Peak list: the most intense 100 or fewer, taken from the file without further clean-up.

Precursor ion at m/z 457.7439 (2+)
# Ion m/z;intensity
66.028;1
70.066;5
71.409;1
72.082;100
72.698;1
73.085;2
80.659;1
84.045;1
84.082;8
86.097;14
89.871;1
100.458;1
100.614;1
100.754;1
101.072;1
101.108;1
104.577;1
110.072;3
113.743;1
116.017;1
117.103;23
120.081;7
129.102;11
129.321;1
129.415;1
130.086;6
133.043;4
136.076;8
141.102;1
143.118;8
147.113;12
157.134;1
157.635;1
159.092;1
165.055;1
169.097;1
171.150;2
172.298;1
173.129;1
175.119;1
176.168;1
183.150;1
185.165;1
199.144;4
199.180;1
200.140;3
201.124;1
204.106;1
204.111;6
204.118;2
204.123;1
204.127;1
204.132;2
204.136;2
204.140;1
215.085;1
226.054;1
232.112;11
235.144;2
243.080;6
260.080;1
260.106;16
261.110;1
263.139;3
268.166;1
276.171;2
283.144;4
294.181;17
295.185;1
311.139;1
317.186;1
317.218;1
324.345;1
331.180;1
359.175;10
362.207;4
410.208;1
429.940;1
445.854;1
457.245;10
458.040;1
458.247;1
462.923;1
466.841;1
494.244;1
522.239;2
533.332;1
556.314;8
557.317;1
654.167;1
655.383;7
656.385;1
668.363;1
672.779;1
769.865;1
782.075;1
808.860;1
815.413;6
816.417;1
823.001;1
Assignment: VC(cam)VVYFK - 99%
Modifications: carbamidomethylation on C2; Elemental formula: C44H67N9O10S; Error: +0.1 ppm; Bond coverage: 5 of 6; Measured neutral mass: 913.473 Da; Order not fixed by the main ion series: V4-Y5
Matched peaks: 72.082 imm. V | 73.085 imm. V M+1 | 84.082 imm. K-NH3 | 101.108 imm. K | 120.081 imm. F | 129.102 y1-H2O | 130.086 y1-NH3 | 133.043 imm. C(cam) | 136.076 imm. Y | 147.113 y1 | 171.150 int(VV-CO) | 199.144 int(VV) | 232.112 a2 | 235.144 int(VY-CO) | 260.106 b2 | 261.110 b2 M+1 | 263.139 int(VY) | 276.171 y2-H2O | 283.144 int(YF-CO) | 294.181 y2 | 295.185 y2 M+1 | 311.139 int(YF) | 331.180 a3 | 359.175 b3 | 362.207 int(VVY) | 410.208 int(VYF) | 522.239 int(C(cam)VVY) | 556.314 y4 | 557.317 y4 M+1 | 655.383 y5 | 656.385 y5 M+1 | 815.413 y6 | 816.417 y6 M+1

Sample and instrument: Cleavage enzyme: trypsin. Data were collected on Q Exactive.